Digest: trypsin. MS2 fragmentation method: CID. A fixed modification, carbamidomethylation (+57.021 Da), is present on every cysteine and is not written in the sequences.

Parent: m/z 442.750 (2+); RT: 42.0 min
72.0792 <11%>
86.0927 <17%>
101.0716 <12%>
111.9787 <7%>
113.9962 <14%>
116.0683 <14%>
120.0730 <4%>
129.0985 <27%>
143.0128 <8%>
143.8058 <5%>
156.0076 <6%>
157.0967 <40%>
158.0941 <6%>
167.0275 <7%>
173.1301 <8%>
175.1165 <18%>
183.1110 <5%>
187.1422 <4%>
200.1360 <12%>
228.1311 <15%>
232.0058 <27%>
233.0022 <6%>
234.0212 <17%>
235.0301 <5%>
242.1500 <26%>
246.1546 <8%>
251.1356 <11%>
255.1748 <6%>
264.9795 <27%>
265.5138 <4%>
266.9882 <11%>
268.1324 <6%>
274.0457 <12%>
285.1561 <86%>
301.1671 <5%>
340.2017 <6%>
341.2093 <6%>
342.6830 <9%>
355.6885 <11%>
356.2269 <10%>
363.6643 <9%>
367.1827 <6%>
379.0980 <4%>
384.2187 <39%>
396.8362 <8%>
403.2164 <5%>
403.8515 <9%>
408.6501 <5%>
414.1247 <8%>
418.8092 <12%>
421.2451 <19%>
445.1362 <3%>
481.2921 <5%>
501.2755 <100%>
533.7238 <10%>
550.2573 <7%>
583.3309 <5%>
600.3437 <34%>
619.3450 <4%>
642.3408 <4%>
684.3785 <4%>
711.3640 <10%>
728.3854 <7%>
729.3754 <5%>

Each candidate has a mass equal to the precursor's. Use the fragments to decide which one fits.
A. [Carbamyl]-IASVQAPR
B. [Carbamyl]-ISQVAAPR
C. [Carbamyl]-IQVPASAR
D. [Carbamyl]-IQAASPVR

Candidate C: [Carbamyl]-IQVPASAR.

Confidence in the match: 90%
Peak labels: 501.28 is y5, 285.16 is b2, 157.10 is b1, 384.22 is b3, 600.34 is y6, 175.12 is y1, 228.13 is QV internal, 101.07 is Imm-Q, 72.08 is Imm-V, 356.23 is a3, 246.15 is y2, 268.13 is b2-NH3, 158.09 is y1-NH3